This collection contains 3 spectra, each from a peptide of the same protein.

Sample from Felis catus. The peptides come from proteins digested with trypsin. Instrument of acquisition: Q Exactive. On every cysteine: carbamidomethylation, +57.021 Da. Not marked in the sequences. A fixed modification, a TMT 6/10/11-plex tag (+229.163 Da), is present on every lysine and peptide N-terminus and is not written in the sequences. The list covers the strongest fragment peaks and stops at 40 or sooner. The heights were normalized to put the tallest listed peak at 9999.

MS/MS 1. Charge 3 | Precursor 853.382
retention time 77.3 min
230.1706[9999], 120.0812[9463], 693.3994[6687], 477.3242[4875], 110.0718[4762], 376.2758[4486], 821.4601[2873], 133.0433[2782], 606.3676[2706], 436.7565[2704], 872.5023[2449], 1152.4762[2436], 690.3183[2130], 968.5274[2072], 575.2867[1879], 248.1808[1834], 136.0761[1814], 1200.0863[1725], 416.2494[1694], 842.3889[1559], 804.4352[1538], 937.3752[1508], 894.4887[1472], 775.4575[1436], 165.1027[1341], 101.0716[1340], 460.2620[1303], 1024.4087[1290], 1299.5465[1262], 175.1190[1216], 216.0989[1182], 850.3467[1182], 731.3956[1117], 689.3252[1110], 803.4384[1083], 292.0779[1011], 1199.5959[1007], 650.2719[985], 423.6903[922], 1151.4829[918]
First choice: TEN[+0.9840]DCSSQFCMFQSETK
Confidence: 0.99
Runners-up: none found
Fragment assignments:
230.1706[9999] intact tag, 120.0812[9463] imm(F), 693.3994[6687] y(4), 477.3242[4875] y(2), 110.0718[4762] none, 376.2758[4486] y(1), 821.4601[2873] y(5), 133.0433[2782] imm(C(cam)), 606.3676[2706] y(3), 436.7565[2704] none, 872.5023[2449] none, 1152.4762[2436] b(8), 690.3183[2130] b(4), 968.5274[2072] y(6), 575.2867[1879] b(3), 248.1808[1834] none, 136.0761[1814] none, 1200.0863[1725] none, 416.2494[1694] none, 842.3889[1559] none, 804.4352[1538] y(5)-NH3, 937.3752[1508] b(6), 894.4887[1472] none, 775.4575[1436] none, 165.1027[1341] none, 101.0716[1340] imm(Q), 460.2620[1303] b(2), 1024.4087[1290] b(7), 1299.5465[1262] b(9), 175.1190[1216] none, 216.0989[1182] internal SQ, 850.3467[1182] b(5), 731.3956[1117] none, 689.3252[1110] none, 803.4384[1083] y(5)-H2O, 292.0779[1011] internal CM, 1199.5959[1007] none, 650.2719[985] none, 423.6903[922] none, 1151.4829[918] none

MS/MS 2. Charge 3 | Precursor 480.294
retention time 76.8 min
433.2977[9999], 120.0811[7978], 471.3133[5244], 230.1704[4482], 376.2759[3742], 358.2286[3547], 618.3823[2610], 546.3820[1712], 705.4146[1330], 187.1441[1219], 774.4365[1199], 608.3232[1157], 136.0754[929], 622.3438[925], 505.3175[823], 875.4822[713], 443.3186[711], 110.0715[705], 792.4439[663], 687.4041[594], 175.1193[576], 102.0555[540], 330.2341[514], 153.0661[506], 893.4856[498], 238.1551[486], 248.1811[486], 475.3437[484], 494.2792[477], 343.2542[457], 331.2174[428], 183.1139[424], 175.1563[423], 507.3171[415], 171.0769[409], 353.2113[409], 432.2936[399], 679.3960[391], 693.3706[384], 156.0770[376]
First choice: QLFSSTLGK
Confidence: 0.99
Runners-up: none found
Fragment assignments:
433.2977[9999] y(2), 120.0811[7978] imm(F), 471.3133[5244] b(2), 230.1704[4482] intact tag, 376.2759[3742] y(1), 358.2286[3547] b(1), 618.3823[2610] b(3), 546.3820[1712] y(3), 705.4146[1330] b(4), 187.1441[1219] none, 774.4365[1199] b(5)-H2O, 608.3232[1157] none, 136.0754[929] none, 622.3438[925] none, 505.3175[823] none, 875.4822[713] b(6)-H2O, 443.3186[711] a(2), 110.0715[705] none, 792.4439[663] b(5), 687.4041[594] b(4)-H2O, 175.1193[576] none, 102.0555[540] none, 330.2341[514] a(1), 153.0661[506] none, 893.4856[498] b(6), 238.1551[486] none, 248.1811[486] none, 475.3437[484] none, 494.2792[477] none, 343.2542[457] none, 331.2174[428] none, 183.1139[424] none, 175.1563[423] none, 507.3171[415] none, 171.0769[409] none, 353.2113[409] none, 432.2936[399] none, 679.3960[391] none, 693.3706[384] none, 156.0770[376] none

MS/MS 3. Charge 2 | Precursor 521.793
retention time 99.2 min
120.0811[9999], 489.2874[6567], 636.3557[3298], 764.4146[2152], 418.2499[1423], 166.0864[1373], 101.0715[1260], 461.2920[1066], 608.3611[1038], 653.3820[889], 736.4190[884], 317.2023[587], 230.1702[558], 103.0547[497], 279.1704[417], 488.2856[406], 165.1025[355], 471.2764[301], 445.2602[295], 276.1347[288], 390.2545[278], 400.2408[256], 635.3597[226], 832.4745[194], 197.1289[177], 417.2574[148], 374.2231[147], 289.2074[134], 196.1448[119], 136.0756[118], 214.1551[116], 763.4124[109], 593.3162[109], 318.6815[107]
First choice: STAFQLF
Confidence: 0.99
Runners-up: none found
Fragment assignments:
120.0811[9999] imm(F), 489.2874[6567] b(3), 636.3557[3298] b(4), 764.4146[2152] b(5), 418.2499[1423] b(2), 166.0864[1373] y(1), 101.0715[1260] imm(Q), 461.2920[1066] a(3), 608.3611[1038] a(4), 653.3820[889] none, 736.4190[884] a(5), 317.2023[587] b(1), 230.1702[558] intact tag, 103.0547[497] none, 279.1704[417] y(2), 488.2856[406] none, 165.1025[355] none, 471.2764[301] b(3)-H2O, 445.2602[295] none, 276.1347[288] internal FQ, 390.2545[278] a(2), 400.2408[256] b(2)-H2O, 635.3597[226] none, 832.4745[194] none, 197.1289[177] none, 417.2574[148] none, 374.2231[147] none, 289.2074[134] a(1), 196.1448[119] none, 136.0756[118] none, 214.1551[116] none, 763.4124[109] none, 593.3162[109] none, 318.6815[107] none

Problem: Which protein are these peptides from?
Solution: Serotransferrin (TF, A0ABI7XZV6).

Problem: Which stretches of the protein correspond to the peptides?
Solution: STAFQLF (303-309), QLFSSTLGK (307-315), TENDCSSQFCMFQSETK (640-656).

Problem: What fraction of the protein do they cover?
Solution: 4% coverage, from 30 of 708 residues.